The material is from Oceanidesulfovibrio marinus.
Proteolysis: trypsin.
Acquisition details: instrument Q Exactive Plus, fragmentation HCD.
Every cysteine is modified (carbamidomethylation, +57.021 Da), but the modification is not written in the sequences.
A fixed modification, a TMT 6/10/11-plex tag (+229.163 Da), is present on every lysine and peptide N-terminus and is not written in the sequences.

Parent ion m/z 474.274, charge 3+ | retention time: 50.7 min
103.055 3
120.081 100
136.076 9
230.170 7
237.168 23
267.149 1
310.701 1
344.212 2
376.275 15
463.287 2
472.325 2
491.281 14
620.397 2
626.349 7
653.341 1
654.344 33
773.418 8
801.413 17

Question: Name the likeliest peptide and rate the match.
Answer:
* GGFYFFPK (99%)

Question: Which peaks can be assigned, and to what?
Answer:
- 376.275: y1
- 237.168: y2++
- 620.397: y3
- 310.701: y3++
- 344.212: b2
- 491.281: b3
- 654.344: b4
- 801.413: b5
- 463.287: a3
- 626.349: a4
- 773.418: a5
- 120.081: F immonium
- 136.076: Y immonium
- 230.170: cleaved tag

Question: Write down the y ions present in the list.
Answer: y1, y2 and y3.

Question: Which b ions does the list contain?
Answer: b2, b3, b4 and b5.